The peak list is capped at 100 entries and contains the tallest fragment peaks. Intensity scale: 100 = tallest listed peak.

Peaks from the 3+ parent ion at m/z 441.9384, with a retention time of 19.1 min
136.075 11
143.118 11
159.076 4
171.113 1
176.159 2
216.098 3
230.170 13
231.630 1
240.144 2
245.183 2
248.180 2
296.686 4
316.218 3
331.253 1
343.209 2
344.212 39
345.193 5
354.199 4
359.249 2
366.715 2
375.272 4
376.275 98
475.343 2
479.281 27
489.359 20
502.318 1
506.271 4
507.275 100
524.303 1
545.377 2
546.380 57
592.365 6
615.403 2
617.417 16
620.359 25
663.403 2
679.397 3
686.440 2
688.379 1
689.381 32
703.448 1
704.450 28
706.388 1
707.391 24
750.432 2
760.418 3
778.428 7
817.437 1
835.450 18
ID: (tmt)-NYISAGIK(tmt)
Confidence: 99%
Modifications: a TMT 6/10/11-plex tag on the N-terminus and a TMT 6/10/11-plex tag on K8; Share of listed intensity explained: 92%; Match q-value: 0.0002; Protein: Nuclear movement protein nudC (CTHT_0060780, G0SF47); Location: 81-88; Neutral mass: 1322.793 Da; Order taken from the database: none
Fragment matches: 136.075 is Y immonium, 143.118 is internal GI-CO, 159.076 is internal SA, 171.113 is internal GI, 216.098 is internal SAG, 230.170 is tag ion, 245.183 is y2(2+), 316.218 is a1, 344.212 is b1, 359.249 is y1-NH3, 376.275 is y1, 479.281 is a2, 489.359 is y2, 507.275 is b2, 546.380 is y3, 592.365 is a3, 617.417 is y4, 620.359 is b3, 679.397 is a4, 686.440 is y5-H2O, 689.381 is b4-H2O, 704.450 is y5, 707.391 is b4, 750.432 is a5, 760.418 is b5-H2O, 778.428 is b5, 817.437 is b6-H2O, 835.450 is b6

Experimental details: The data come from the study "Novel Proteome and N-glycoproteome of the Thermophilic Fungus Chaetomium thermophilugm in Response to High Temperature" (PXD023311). The specimen is from Thermochaetoides thermophila. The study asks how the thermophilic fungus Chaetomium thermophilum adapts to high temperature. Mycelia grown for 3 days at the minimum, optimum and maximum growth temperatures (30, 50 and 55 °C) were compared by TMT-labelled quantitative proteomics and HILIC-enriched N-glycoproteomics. Conditions of this sample: strain: CGMCC 3.17990; material: mycelium; medium: CCM medium; time: 3 days growth; temperature: 30, 50 and 55 °C mixed in one TMT set; fraction: 3. The proteins had been digested by trypsin. Setup: Q Exactive Plus, HCD.